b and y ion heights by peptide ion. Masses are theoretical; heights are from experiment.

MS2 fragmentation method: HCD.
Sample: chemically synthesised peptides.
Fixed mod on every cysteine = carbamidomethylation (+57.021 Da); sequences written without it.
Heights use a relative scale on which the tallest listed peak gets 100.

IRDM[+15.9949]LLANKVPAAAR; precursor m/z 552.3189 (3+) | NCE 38
485.283:100 "y5" | 584.352:14 "y6"
243.145:14 "y5^2+" | 175.119:13 "y1"
829.460:10 "b7" | 645.339:9 "b5"
758.423:9 "b6" | 388.230:8 "y4"
532.255:6 "b4" | 943.503:5 "b8"
317.193:4 "y3" | 585.837:3 "b10^2+"
385.219:3 "b3" | 897.526:3 "y9"
826.489:3 "y8" | 712.446:3 "y7"
505.809:2 "y10^2+" | 246.156:2 "y2"
1071.598:1 "b9" | 266.631:1 "b4^2+"
323.173:1 "b5^2+" | 449.267:1 "y9^2+"
379.715:1 "b6^2+" | 472.255:1 "b8^2+"
415.234:1 "b7^2+"

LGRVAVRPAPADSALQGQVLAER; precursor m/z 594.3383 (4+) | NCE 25
681.386:100 "b14^2+" | 737.928:50 "b15^2+"
488.283:33 "y4" | 772.431:33 "y7"
587.351:22 "y5" | 375.199:17 "y3"
645.867:13 "b13^2+" | 801.957:13 "b16^2+"
900.490:12 "y8" | 894.497:9 "b18^2+"
715.410:8 "y6" | 553.981:8 "b17^3+"
629.690:8 "b19^3+" | 492.288:8 "b15^3+"
602.352:7 "b12^2+" | 830.468:6 "b17^2+"
450.749:6 "y8^2+" | 454.593:5 "b14^3+"
667.385:5 "b20^3+" | 534.974:4 "b16^3+"
304.162:3 "y2" | 175.119:3 "y1"
507.291:3 "y9^2+" | 596.667:3 "b18^3+"
386.719:2 "y7^2+" | 294.179:2 "y5^2+"
944.032:2 "b19^2+" | 430.914:2 "b13^3+"
544.838:1 "b11^2+" | 358.208:1 "y6^2+"
244.645:1 "y4^2+" | 1013.574:1 "y9"
460.793:1 "b9^2+" | 401.903:1 "b12^3+"
376.748:1 "b7^2+" | 171.113:1 "b2"

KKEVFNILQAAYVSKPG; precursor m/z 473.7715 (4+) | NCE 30
487.287:100 "y5" | 129.102:99 "b2^2+"
388.219:85 "y4" | 650.351:78 "y6"
173.092:73 "y2" | 550.827:62 "b9^2+"
586.345:55 "b10^2+" | 430.255:42 "b7^2+"
486.797:41 "b8^2+" | 859.504:23 "b7"
621.864:22 "b11^2+" | 301.187:21 "y3"
325.679:14 "y6^2+" | 244.147:13 "y5^2+"
972.588:11 "b8" | 860.493:10 "b15^2+"
746.420:10 "b6" | 721.388:8 "y7"
485.308:7 "b4" | 632.377:7 "b5"
367.554:4 "b9^3+" | 373.713:4 "b6^2+"
386.240:3 "b3" | 257.197:3 "b2"
1242.720:3 "b11" | 792.425:3 "y8"
243.158:3 "b4^2+" | 1100.646:2 "b9"
502.289:1 "b13^3+" | 1171.683:1 "b10"

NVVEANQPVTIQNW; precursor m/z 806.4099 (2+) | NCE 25
755.368:100 "b7" | 319.140:97 "y2"
857.452:89 "y7" | 214.119:70 "b2"
447.199:62 "y3" | 205.097:60 "y1"
313.187:54 "b3" | 442.230:33 "b4"
513.267:32 "b5" | 951.489:29 "b9"
661.330:25 "y5" | 627.310:22 "b6"
1165.621:15 "b11" | 560.283:13 "y4"
1052.537:13 "b10" | 1293.680:11 "b12"
985.510:9 "y8" | 852.421:6 "b8"
1099.553:6 "y9" | 1170.590:5 "y10"
1299.633:4 "y11"

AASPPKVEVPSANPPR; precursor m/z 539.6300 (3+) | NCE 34
738.389:100 "y7" | 369.698:58 "y7^2+"
641.337:56 "y6" | 175.119:46 "y1"
369.224:43 "y3" | 780.425:40 "b8"
483.267:30 "y4" | 554.305:28 "y5"
694.388:26 "y13^2+" | 879.493:22 "b9"
143.081:22 "b2" | 230.114:17 "b3"
966.500:11 "y9" | 272.172:10 "y2"
552.314:8 "b6" | 673.359:8 "b14^2+"
1290.716:7 "y12" | 651.382:6 "b7"
327.166:6 "b4" | 645.862:6 "y12^2+"
424.219:5 "b5"

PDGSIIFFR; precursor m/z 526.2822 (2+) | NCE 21
839.477:100 "y7" | 582.340:80 "y4"
954.504:78 "y8" | 213.087:59 "b2"
469.256:50 "y3" | 695.424:41 "y5"
470.225:30 "b5" | 357.140:27 "b4"
270.108:17 "b3" | 782.456:14 "y6"
322.187:12 "y2" | 175.119:8 "y1"
730.377:5 "b7" | 877.445:3 "b8"

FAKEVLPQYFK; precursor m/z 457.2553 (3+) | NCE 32
682.356:100 "y5" | 575.319:65 "b5"
341.682:50 "y5^2+" | 457.245:49 "y3"
476.250:30 "b4" | 294.181:19 "y2"
147.113:19 "y1" | 576.327:18 "y9^2+"
585.303:17 "y4" | 688.403:12 "b6"
347.208:8 "b3" | 219.113:8 "b2"
795.440:2 "y6" | 288.163:2 "b5^2+"
1023.551:1 "y8" | 894.508:1 "y7"
913.514:1 "b8" | 344.705:1 "b6^2+"
238.629:1 "b4^2+" | 393.231:1 "b7^2+"
512.279:1 "y8^2+"

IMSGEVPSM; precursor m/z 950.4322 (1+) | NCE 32
334.143:100 "y3" | 518.228:28 "b5"
237.090:17 "y2" | 245.132:16 "b2"
433.212:15 "y4" | 332.164:9 "b3"
617.296:9 "b6" | 389.185:4 "b4"
619.276:2 "y6" | 150.058:2 "y1"

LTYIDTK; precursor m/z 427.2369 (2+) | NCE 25
639.335:100 "y5" | 740.383:59 "y6"
248.160:33 "y2" | 215.139:27 "b2"
476.271:15 "y4" | 363.187:14 "y3"
320.171:3 "y5^2+" | 147.113:3 "y1"
378.202:2 "b3" | 370.695:2 "y6^2+"
606.313:2 "b5" | 491.286:1 "b4"

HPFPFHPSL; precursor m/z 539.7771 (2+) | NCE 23
316.187:100 "y3" | 471.248:75 "y8^2+"
763.367:70 "b6" | 941.488:46 "y8"
235.119:39 "b2" | 110.071:33 "Imm-H"
474.230:30 "b8^2+" | 844.435:30 "y7"
697.367:28 "y6" | 382.187:21 "b3"
626.309:15 "b5" | 430.714:5 "b7^2+"
453.246:4 "y4" | 219.134:3 "y2"
132.102:2 "y1" | 422.721:1 "y7^2+"

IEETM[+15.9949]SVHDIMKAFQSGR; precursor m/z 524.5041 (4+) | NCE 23
618.294:100 "y16^3+" | 661.308:75 "y17^3+"
243.134:40 "b2" | 575.280:21 "y15^3+"
645.325:9 "y11^2+" | 738.375:9 "y13^2+"
665.337:8 "y6" | 519.282:7 "y9^2+"
541.597:5 "y14^3+" | 594.299:4 "y5"
447.231:4 "y4" | 694.859:2 "y12^2+"
811.893:2 "y14^2+" | 576.795:2 "y10^2+"
430.552:1 "y11^3+" | 175.119:1 "y1"
372.177:1 "b3"

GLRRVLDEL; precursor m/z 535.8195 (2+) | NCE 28
405.751:100 "b7^2+" | 470.272:13 "b8^2+"
132.102:5 "y1" | 348.237:3 "b6^2+"
376.171:2 "y3" | 744.425:2 "y6"
261.145:1 "y2" | 291.695:1 "b5^2+"